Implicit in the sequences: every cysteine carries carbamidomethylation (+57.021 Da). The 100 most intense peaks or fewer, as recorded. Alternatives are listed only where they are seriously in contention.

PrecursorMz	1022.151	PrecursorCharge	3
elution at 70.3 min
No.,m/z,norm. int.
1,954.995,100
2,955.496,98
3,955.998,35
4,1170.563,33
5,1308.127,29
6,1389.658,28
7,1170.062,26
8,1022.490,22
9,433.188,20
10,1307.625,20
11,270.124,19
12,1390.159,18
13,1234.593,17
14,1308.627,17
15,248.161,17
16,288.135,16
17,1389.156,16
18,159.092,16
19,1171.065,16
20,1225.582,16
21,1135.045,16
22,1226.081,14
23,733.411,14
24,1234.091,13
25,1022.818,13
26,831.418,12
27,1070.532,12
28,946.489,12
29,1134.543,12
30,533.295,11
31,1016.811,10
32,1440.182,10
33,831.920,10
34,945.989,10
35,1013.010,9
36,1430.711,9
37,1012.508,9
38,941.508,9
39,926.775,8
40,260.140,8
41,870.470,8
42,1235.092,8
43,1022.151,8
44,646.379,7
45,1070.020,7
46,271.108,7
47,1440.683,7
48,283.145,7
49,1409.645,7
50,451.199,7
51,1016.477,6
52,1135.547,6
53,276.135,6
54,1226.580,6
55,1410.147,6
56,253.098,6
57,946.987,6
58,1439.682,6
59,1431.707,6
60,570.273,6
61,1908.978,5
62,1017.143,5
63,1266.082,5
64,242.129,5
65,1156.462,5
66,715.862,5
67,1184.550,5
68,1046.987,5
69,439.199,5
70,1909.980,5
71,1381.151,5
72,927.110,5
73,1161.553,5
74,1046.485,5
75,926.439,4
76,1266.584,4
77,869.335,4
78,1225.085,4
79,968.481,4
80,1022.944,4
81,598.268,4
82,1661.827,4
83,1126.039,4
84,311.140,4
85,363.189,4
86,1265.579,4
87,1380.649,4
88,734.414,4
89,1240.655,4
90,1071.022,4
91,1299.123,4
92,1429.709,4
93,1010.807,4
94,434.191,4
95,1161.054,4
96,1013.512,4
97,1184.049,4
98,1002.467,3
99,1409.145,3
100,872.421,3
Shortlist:
#1 WTYFQAEDDPGREQTGLEAHSLGLDTK [almost certain, 99%]
PTMs: none; Cleavages seen: 17 of 26; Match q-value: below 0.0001; Taxon: Cricetulus griseus; Residues whose order the peaks leave open: P10-T15, G16-E18, G23-L24, T26-K27
Peak labels: y2 at 248.161 | y3 at 363.189 | y5 at 533.295 | y6 at 646.379 | y7 at 733.411 | y8 at 870.470 | y9 at 941.508 | y12 at 1240.655 | y18 at 1908.978 | y18^2+ at 954.995 | y19^2+ at 1012.508 | y20^2+ at 1070.020 | y21^2+ at 1134.543 | y22^2+ at 1170.062 | y23^2+ at 1234.091 | y24^2+ at 1307.625 | y25^2+ at 1389.156 | y25^3+ at 926.439 | y26^2+ at 1439.682 | b2 at 288.135 | b3 at 451.199 | b4 at 598.268 | b9 at 1156.462 | b25^2+ at 1409.145 | y18-H2O^2+ at 945.989 | y22-H2O^2+ at 1161.054 | y23-H2O^2+ at 1225.085 | y23-NH3^2+ at 1225.582 | y24-NH3^2+ at 1299.123 | b2-H2O at 270.124 | b3-H2O at 433.188 | a2 at 260.140 | a4 at 570.273 | parent-NH3^3+ at 1016.477 | parent^3+ at 1022.151 | FQ internal at 276.135 | YF-CO internal at 283.145 | YF internal at 311.140 | YFQ internal at 439.199 | immonium W at 159.092 | b3-H2O isotope at 434.191 | y7 isotope at 734.414 | y25^3+ isotope at 926.775 | y25^3+ 2nd isotope at 927.110 | y18-H2O^2+ isotope at 946.489 | y18-H2O^2+ 2nd isotope at 946.987 | y18^2+ isotope at 955.496 | y18^2+ 2nd isotope at 955.998 | y19^2+ isotope at 1013.010 | y19^2+ 2nd isotope at 1013.512 | parent-NH3^3+ isotope at 1016.811 | parent-NH3^3+ 2nd isotope at 1017.143 | parent^3+ isotope at 1022.490 | parent^3+ 2nd isotope at 1022.818 | y21^2+ isotope at 1135.045 | y21^2+ 2nd isotope at 1135.547 | y22-H2O^2+ isotope at 1161.553 | y22^2+ isotope at 1170.563 | y22^2+ 2nd isotope at 1171.065 | y23-NH3^2+ isotope at 1226.081 | y23-NH3^2+ 2nd isotope at 1226.580 | y23^2+ isotope at 1234.593 | y23^2+ 2nd isotope at 1235.092 | y24^2+ isotope at 1308.127 | y24^2+ 2nd isotope at 1308.627 | y25^2+ isotope at 1389.658 | y25^2+ 2nd isotope at 1390.159 | b25^2+ isotope at 1409.645 | b25^2+ 2nd isotope at 1410.147 | y26^2+ isotope at 1440.182 | y26^2+ 2nd isotope at 1440.683 | y18 isotope at 1909.980

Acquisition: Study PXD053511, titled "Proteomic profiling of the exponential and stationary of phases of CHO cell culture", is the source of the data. Species: Cricetulus griseus. Digestion enzyme: trypsin. Data were collected with HCD fragmentation on Orbitrap Eclipse.